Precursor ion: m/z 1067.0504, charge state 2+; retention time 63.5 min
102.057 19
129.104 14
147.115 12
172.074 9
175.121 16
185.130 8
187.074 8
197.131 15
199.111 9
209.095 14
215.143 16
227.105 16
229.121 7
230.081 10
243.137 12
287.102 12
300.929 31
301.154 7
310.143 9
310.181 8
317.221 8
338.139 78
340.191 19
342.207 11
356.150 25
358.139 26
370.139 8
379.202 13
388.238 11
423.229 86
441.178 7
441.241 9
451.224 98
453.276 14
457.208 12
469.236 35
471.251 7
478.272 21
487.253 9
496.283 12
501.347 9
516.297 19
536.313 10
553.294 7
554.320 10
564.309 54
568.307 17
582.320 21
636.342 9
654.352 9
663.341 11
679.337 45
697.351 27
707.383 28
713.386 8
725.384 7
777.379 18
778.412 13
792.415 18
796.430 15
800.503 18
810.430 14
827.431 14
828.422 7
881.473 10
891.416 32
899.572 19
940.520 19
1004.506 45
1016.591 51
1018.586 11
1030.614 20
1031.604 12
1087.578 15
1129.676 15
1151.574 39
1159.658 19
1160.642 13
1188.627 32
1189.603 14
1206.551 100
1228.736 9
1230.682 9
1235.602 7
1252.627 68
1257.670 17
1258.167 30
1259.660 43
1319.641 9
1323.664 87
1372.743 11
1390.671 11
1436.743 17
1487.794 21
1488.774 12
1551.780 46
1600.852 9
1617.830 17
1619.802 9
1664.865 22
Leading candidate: EPEIIDIATFLNNM[Oxidation]GANVR
Chance of being right: 99%
Modifications: oxidation on M14 | Molecular formula: C92H149N25O31S | Calculated monoisotopic mass: 2132.0572 Da | Precursor error: +13.6 ppm | Intensity explained: 53% | Cleavages seen: 14 of 18 | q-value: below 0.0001 | Observed mass: 2132.086 Da | Order not fixed by the main ion series: E1-P2, N13-M14, G15-A16, N17-V18
Fragment ions: y1 175.121, y3 388.238, y5 516.297, y7 777.379, y8 891.416, y9 1004.506, y10 1151.574, y11 1252.627, y12 1323.664, y13 1436.743, y14 1551.780, y15 1664.865, b2 227.105, b3 356.150, b4 469.236, b5 582.320, b6 697.351, b7 810.430, b8 881.473, y10-CH4SO 1087.578, y11-CH4SO 1188.627, y11-NH3 1235.602, y12-CH4SO 1259.660, y13-CH4SO 1372.743, b2-H2O 209.095, b3-H2O 338.139, b4-H2O 451.224, b5-H2O 564.309, b6-H2O 679.337, a1 102.057, a2 199.111, a4 441.241, internal IA 185.130, internal EI-CO 215.143, internal ID 229.121, internal EI 243.137, internal PEI 340.191, internal IID 342.207, internal PEII 453.276, internal EIID 471.251, internal PEIID 568.307

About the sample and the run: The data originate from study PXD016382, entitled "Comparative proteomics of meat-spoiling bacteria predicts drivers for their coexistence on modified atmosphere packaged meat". Sample conditions: material: bacterial cells; medium: meat simulation medium; time: exponential growth phase. The digesting enzyme was trypsin. Fragment spectra were generated by HCD and measured on Q Exactive HF-X.